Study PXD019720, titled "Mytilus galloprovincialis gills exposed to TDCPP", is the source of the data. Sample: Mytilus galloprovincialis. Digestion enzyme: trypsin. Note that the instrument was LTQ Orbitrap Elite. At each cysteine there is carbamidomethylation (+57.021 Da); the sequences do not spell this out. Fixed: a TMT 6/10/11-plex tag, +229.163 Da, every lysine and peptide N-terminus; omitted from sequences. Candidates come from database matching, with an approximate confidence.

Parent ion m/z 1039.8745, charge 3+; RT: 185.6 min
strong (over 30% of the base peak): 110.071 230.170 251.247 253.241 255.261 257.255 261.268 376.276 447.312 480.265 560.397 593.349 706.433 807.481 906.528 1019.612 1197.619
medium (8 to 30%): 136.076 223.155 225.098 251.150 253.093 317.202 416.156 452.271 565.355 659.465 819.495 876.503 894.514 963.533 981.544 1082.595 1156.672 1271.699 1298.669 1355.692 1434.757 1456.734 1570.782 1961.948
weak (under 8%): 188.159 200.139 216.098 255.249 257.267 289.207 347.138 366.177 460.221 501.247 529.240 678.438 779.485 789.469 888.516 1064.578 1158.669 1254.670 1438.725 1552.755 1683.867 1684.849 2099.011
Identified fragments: y1 +K at 376.276, y2 +A at 447.312, y3 +L at 560.397, y4 +V at 659.465, y5 +C at 819.495, y6 +S at 906.528, y7 +L at 1019.612, y8 +H at 1156.672, y9 +D at 1271.699, y10 +Y at 1434.757, b1 +S at 317.202, b2 +Y at 480.265, b3 +L at 593.349, b4 +L at 706.433, b5 +T at 807.481, b6 +S at 894.514, b7 +S at 981.544, b8 +T at 1082.595, b9 +D at 1197.619, b10 +T at 1298.669, b11 +G at 1355.692, b12 +T at 1456.734, b13 +N at 1570.782, b14 +L at 1683.867, b16 +YD at 1961.948, b17 +H at 2099.011, y6-H2O at 888.516, y9-NH3 at 1254.670, b5-H2O at 789.469, b6-H2O at 876.503, b7-H2O at 963.533, b8-H2O at 1064.578, b12-H2O at 1438.725, b13-H2O at 1552.755, a1 at 289.207, a2 at 452.271, a3 at 565.355, a4 at 678.438, a5 at 779.485, int TN at 216.098, int HL-CO at 223.155, int DH-CO at 225.098, int HL at 251.150, int DH at 253.093, int SCV at 347.138, int DHL at 366.177, int YDH at 416.156, int LSCV at 460.221, int LYDH at 529.240, immonium H at 110.071, immonium Y at 136.076, cleaved tag at 230.170
Sequence: SYLLTSSTDTGTNLYDHLSCVLAK
Confidence: high, 99%
Molecular formula: C131[13C]8H223N31[15N]2O45S; Monoisotopic mass: 3116.6106 Da; Mass error: -2.9 ppm; Taxon: Mytilus galloprovincialis; Precursor neutral mass: 3116.602 Da